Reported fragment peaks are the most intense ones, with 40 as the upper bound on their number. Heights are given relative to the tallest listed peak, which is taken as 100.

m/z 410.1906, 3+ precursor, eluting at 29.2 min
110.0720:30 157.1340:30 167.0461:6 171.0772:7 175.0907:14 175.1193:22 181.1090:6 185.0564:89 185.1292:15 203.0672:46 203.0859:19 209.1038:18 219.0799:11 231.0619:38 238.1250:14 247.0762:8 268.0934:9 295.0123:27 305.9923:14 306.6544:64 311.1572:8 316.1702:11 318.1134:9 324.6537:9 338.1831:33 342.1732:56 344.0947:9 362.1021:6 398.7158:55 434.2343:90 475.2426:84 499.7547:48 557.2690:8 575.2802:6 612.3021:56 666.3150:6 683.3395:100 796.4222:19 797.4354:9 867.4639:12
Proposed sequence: DDMAIAHHYR - firm
PTMs: none; Backbone bonds with an ion: 9 of 9; Precursor neutral mass: 1227.550 Da
Fragment matches:
683.3395 y(5)
434.2343 y(7)^2+
475.2426 y(3)
306.6544 y(4)^2+
612.3021 y(4)
342.1732 y(5)^2+
398.7158 y(6)^2+
499.7547 y(8)^2+
203.0672 a(2)
231.0619 b(2)
338.1831 y(2)
157.1340 AI-CO internal
110.0720 H immonium
175.1193 y(1)
203.0859 MA internal
796.4222 y(6)
209.1038 AH internal
185.1292 AI internal
175.0907 MA-CO internal
238.1250 y(3)^2+
867.4639 y(7)
316.1702 MAI internal
219.0799 DM-CO internal
344.0947 b(3)-H2O
318.1134 DMA internal
247.0762 DM internal
557.2690 y(9)^2+
362.1021 b(3)
666.3150 y(5)-NH3
181.1090 AH-CO internal

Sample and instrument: The sample was taken from Homo sapiens. Which fragmentation method? HCD.